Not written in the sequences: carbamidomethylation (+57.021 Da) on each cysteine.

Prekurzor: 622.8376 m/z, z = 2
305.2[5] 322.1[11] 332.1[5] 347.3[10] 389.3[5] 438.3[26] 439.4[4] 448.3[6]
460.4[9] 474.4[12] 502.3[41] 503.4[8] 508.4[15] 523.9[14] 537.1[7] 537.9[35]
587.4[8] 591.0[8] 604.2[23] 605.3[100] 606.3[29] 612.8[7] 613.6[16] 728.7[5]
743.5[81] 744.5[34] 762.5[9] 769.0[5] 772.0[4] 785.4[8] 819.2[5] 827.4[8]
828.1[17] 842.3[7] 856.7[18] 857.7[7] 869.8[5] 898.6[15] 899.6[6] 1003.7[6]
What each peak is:
347.3  y3
460.4  y4
743.5  y7
856.7  y8
1003.7  y9
537.9  y10^2
389.3  b4
502.3  b5
785.4  b8
898.6  b9
474.4  a5
503.4  b5 13C
744.5  y7 13C
857.7  y8 13C
899.6  b9 13C
Peptide call: GLAM(+15.99)LPDAIATR
ID confidence: high, 99%
Other candidates: none close
PTMs: oxidation on M4
Bond coverage: 6 of 11
Measured neutral mass: 1243.661 Da
Order not fixed by the main ion series: G1-L2, P6-A8, A10-R12

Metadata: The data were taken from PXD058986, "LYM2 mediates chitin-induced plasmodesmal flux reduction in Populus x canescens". The sample is from Populus tremula x Populus alba. Sample conditions: strain: INRA 717-1B4; material: leaf; extract: chitin bead affinity pull-down, SDS-PAGE gel slice in-gel tryptic digest. Digestion was done with trypsin. Instrument: LTQ Orbitrap Velos. Fragment masses are of low resolution, good to about 0.5 m/z.